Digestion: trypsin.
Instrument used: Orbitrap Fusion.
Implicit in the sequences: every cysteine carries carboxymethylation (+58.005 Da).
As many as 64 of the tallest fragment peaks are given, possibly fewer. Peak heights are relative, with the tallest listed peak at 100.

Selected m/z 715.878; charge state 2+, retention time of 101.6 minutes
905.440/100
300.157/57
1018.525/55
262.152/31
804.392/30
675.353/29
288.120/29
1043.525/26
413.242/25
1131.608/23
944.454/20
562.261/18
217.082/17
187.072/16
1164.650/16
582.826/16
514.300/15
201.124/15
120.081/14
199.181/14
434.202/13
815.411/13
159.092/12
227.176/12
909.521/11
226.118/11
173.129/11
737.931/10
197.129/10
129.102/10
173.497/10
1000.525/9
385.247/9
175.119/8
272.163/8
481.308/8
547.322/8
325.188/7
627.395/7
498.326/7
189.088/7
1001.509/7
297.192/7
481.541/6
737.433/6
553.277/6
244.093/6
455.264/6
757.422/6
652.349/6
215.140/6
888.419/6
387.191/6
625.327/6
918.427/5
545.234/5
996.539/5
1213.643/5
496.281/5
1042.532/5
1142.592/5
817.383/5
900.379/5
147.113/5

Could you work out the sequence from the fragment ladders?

Charge 2+ and m/z 715.878 put the neutral mass of the precursor at 1429.741 Da.

Reading from the C-terminal end, the y series starts at water plus a proton (19.018):
y1 175.119: +156.101 = R
y2 262.152: +87.033 = S
y4 434.202: +172.050 = maybe D + G; order not shown
y5 562.261: +128.059 = Q
y6 675.353: +113.092 = L/I
y7 804.392: +129.039 = E
y8 905.440: +101.048 = T
y9 1018.525: +113.085 = L/I
y10 1131.608: +113.083 = L/I
Gap between the last y ion and the whole peptide (MH+): 299.14 = a gap that this step does not resolve

Starting from a proton (1.007), the b series reads from the N-terminus:
b? 187.072: +186.065 = maybe W, or A + D, or E + G; order not shown
b? 300.157: +113.085 = L/I
b? 413.242: +113.085 = L/I

From these steps alone: <gap 186.065>LLLTELQ<gap 172.050>SR. Each L may be isoleucine.

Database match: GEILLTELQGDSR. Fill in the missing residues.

186.065: GE, 186.064 by calculation
172.050: GD, 172.048 by calculation
Whole peptide: calculated 1429.741 Da, measured 1429.741.

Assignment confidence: confident, 99%
Explained peaks:
- 905.440: y8+
- 300.157: b3+
- 1018.525: y9+
- 262.152: y2+
- 804.392: y7+
- 675.353: y6+
- 413.242: b4+
- 1131.608: y10+
- 562.261: y5+
- 187.072: b2+
- 199.181: int. IL-CO
- 434.202: y4+
- 227.176: int. IL
- 197.129: int. LT-H2O
- 1000.525: y9-H2O+
- 385.247: a4+
- 175.119: y1+
- 272.163: a3+
- 1001.509: y9-NH3+
- 215.140: int. LT
- 888.419: y8-NH3+
- 545.234: y5-NH3+
Further peaks fit a co-eluting peptide: SEAVVEYVFSGSR (2+, m/z 715.35): b2+ 217.082, b3+ 288.120, b4+ 387.191, y5+ 553.277, y6+ 652.349, y7+ 815.411, y8+ 944.454, y9+ 1043.525, y10+ 1142.592